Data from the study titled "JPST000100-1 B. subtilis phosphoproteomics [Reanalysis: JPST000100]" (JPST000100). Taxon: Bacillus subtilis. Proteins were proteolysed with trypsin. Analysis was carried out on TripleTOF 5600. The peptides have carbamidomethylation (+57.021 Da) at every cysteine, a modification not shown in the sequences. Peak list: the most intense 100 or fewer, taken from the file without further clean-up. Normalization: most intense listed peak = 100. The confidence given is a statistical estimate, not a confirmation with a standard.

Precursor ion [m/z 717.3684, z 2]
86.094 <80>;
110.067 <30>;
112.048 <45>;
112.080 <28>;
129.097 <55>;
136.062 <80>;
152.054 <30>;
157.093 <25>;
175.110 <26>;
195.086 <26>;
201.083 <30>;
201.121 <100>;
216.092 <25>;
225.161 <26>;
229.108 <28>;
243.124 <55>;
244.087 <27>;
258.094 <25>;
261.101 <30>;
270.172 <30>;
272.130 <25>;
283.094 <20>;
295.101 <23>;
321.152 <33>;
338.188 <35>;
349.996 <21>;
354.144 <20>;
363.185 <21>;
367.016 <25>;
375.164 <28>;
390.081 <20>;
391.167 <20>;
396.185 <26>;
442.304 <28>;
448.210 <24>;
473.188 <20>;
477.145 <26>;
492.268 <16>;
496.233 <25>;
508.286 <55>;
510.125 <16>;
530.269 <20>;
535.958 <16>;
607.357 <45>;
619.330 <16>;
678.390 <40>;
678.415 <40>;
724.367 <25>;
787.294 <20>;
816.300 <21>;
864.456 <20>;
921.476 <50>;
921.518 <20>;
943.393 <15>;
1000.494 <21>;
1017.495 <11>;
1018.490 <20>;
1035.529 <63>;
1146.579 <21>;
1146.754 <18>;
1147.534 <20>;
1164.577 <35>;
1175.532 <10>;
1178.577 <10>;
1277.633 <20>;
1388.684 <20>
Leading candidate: GVLENGGEAVGLYR (confident, 99%)
Monoisotopic mass: 1432.7310 Da
Mass error: -6.1 ppm
Bond coverage: 9 of 13
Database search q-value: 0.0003
From protein: Phosphoenolpyruvate-protein phosphotransferase (ptsI, P08838)
Protein's organism: Bacillus subtilis
Marked peaks: 338.188 is y2, 508.286 is y4, 607.357 is y5, 678.390 is y6, 864.456 is y8, 921.476 is y9, 1035.529 is y10, 1164.577 is y11, 1277.633 is y12, 321.152 is y2-NH3, 1017.495 is y10-H2O, 1018.490 is y10-NH3, 1147.534 is y11-NH3, 496.233 is b5-NH3, 86.094 is L/I immonium